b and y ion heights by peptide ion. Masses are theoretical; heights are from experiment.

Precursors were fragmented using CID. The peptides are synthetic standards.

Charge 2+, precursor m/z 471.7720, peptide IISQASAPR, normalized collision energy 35
175.119 4% = y1; 227.175 31% = b2; 251.143 1% = y5++; 272.172 9% = y2; 314.207 9% = b3
315.172 3% = y6++; 343.209 11% = y3; 358.688 12% = y7++; 415.230 9% = y8++; 430.241 28% = y4
442.266 14% = b4; 501.278 51% = y5; 513.303 9% = b5; 600.335 3% = b6; 629.337 16% = y6
671.372 3% = b7; 716.369 100% = y7; 768.425 1% = b8; 829.453 2% = y8

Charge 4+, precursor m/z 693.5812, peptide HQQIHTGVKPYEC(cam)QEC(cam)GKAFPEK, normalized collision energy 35
249.130 3% = b6+++; 254.137 1% = b4++; 259.482 1% = y7+++; 266.125 7% = b2; 268.137 1% = b7+++
276.155 3% = y2; 296.160 1% = y5++; 301.159 1% = b8+++; 322.667 6% = b5++; 360.208 2% = y6++
373.191 23% = b6++; 373.208 23% = y3; 376.209 6% = b10+++; 394.183 2% = b3; 398.525 1% = y10+++
401.701 10% = b7++; 430.563 2% = b11+++; 451.236 23% = b8++; 451.869 5% = y11+++; 468.734 12% = y8++
473.577 4% = b12+++; 494.883 2% = y12+++; 507.267 12% = b4; 515.283 27% = b9++; 520.277 10% = y4
533.255 9% = y9++; 549.238 6% = y13+++; 569.607 6% = b14+++; 581.589 15% = y14+++; 591.314 17% = y5
597.285 5% = y10++; 612.621 11% = b15+++; 624.287 7% = y15+++; 644.326 19% = b5; 645.341 20% = b11++
657.310 30% = y16+++; 676.317 82% = y17+++; 677.300 24% = y11++; 684.972 88% = b17+++; 709.862 22% = b12++
709.999 22% = y18+++; 719.409 4% = y6; 727.670 2% = b18+++; 741.821 5% = y12++; 751.349 6% = b19+++
755.686 7% = y19+++; 776.430 15% = y7; 793.380 8% = y20+++; 802.395 5% = b7; 823.353 6% = y13++
832.723 4% = b21+++; 836.067 30% = y21+++; 853.907 9% = b14++; 871.879 100% = y14++; 875.737 16% = b22+++
878.753 38% = y22+++; 901.464 16% = b8; 936.461 34% = y8; 985.461 5% = y16++; 998.444 3% = b16++
1013.972 7% = y17++; 1026.954 6% = b17++; 1029.559 6% = b9; 1064.495 10% = y18++; 1065.503 13% = y9
1126.520 2% = b19++; 1126.612 2% = b10; 1133.025 3% = y19++; 1189.567 1% = y20++; 1193.562 2% = y10
1200.055 6% = b20++; 1248.581 1% = b21++; 1253.596 1% = y21++; 1289.675 1% = b11; 1353.593 2% = y11
1418.718 1% = b12; 1482.635 1% = y12; 1742.751 1% = y14

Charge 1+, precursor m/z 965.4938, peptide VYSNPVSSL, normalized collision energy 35
306.166 1% = y3; 350.171 1% = b3; 405.234 1% = y4; 464.214 5% = b4; 502.287 100% = y5
561.267 6% = b5; 616.330 18% = y6; 660.335 46% = b6; 703.362 16% = y7; 747.367 32% = b7
834.399 36% = b8; 866.425 4% = y8

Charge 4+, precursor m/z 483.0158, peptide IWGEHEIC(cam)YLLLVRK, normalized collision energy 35
147.113 3% = y1; 172.460 1% = y4+++; 201.645 1% = y3++; 210.155 1% = y5+++; 247.850 1% = y6+++
258.187 14% = y4++; 300.171 96% = b2; 302.204 4% = y7+++; 303.214 8% = y2; 312.150 17% = b5++
314.729 22% = y5++; 357.192 2% = b3; 371.271 10% = y6++; 376.672 17% = b6++; 393.242 5% = y9+++
402.282 53% = y3; 433.214 5% = b7++; 436.257 4% = y10+++; 452.803 22% = y7++; 486.235 1% = b4
513.229 18% = b8++; 515.366 100% = y4; 532.818 42% = y8++; 589.360 44% = y9++; 594.761 50% = b9++
594.984 50% = b14+++; 623.294 28% = b5; 628.450 82% = y5; 651.303 43% = b10++; 653.881 56% = y10++
707.845 12% = b11++; 722.411 29% = y11++; 741.535 8% = y6; 752.336 4% = b6; 764.387 1% = b12++
786.932 6% = y12++; 815.443 14% = y13++; 865.420 2% = b7; 891.972 1% = b14++; 904.598 2% = y7
1025.451 3% = b8; 1064.629 1% = y8; 1177.713 1% = y9; 1188.514 6% = b9; 1301.598 2% = b10

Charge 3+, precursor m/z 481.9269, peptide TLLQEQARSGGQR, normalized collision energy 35
152.092 1% = y2++; 175.119 1% = y1; 209.114 1% = y4++; 215.139 9% = b2; 252.630 1% = y5++
303.178 1% = y2; 328.223 2% = b3; 330.680 1% = y6++; 360.199 1% = y3; 366.199 1% = y7++
417.220 1% = y4; 430.228 2% = y8++; 456.282 1% = b4; 470.764 3% = b8++; 494.750 8% = y9++
504.252 1% = y5; 514.280 1% = b9++; 542.791 1% = b10++; 558.779 13% = y10++; 571.302 1% = b11++
585.324 1% = b5; 615.321 100% = y11++; 635.331 1% = b12++; 671.863 1% = y12++; 713.383 1% = b6
731.391 1% = y7; 784.420 1% = b7; 940.521 1% = b8; 1141.596 1% = b11

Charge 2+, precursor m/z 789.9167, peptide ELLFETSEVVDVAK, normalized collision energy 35
243.134 8% = b2; 317.218 8% = y3; 356.218 14% = b3; 432.245 47% = y4; 474.256 1% = y9++
503.286 11% = b4; 531.314 29% = y5; 538.777 1% = y10++; 612.311 9% = y11++; 630.382 28% = y6
632.329 19% = b5; 668.853 28% = y12++; 725.395 2% = y13++; 733.377 14% = b6; 759.425 27% = y7
820.409 5% = b7; 846.457 59% = y8; 947.504 100% = y9; 949.451 13% = b8; 1048.520 16% = b9
1076.547 98% = y10; 1147.588 27% = b10; 1223.615 84% = y11; 1262.615 8% = b11; 1336.699 21% = y12
1361.683 14% = b12; 1432.721 7% = b13

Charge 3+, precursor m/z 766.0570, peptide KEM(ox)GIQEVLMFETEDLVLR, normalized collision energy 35
258.145 2% = b2; 288.147 42% = b5++; 288.203 42% = y2; 308.195 1% = y5++; 352.176 1% = b6++
387.271 42% = y3; 405.180 5% = b3; 423.240 3% = y7++; 462.202 3% = b4; 466.231 6% = b8++
487.761 5% = y8++; 500.355 26% = y4; 522.773 28% = b9++; 561.295 17% = y9++; 575.286 20% = b5
588.294 41% = b10++; 615.382 51% = y5; 626.816 14% = y10++; 661.828 51% = b11++; 683.358 19% = y11++
703.344 14% = b6; 726.349 81% = b12++; 732.892 14% = y12++; 744.425 85% = y6; 776.873 8% = b13++
832.387 34% = b7; 841.394 48% = b14++; 845.473 76% = y7; 898.908 42% = b15++; 931.455 19% = b8
946.495 20% = y16++; 955.450 100% = b16++; 974.515 45% = y8; 1020.013 7% = y17++; 1044.539 17% = b9
1084.534 10% = y18++; 1121.584 39% = y9; 1175.580 27% = b10; 1252.624 8% = y10; 1322.648 5% = b11
1365.708 2% = y11; 1451.691 2% = b12; 1464.777 1% = y12; 1552.739 1% = b13; 1721.878 1% = y14

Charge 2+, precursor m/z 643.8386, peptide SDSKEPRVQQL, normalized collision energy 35
203.066 1% = b2; 260.160 1% = y2; 274.122 1% = b5++; 290.098 1% = b3; 322.198 1% = y5++
388.219 1% = y3; 418.193 3% = b4; 450.233 1% = b8++; 487.287 1% = y4; 499.293 7% = y8++
514.262 1% = b9++; 542.809 100% = y9++; 547.236 24% = b5; 578.291 14% = b10++; 600.323 2% = y10++
740.441 82% = y6; 800.390 2% = b7; 869.484 35% = y7; 899.458 4% = b8; 997.579 2% = y8
1027.517 9% = b9; 1084.611 1% = y9; 1155.575 1% = b10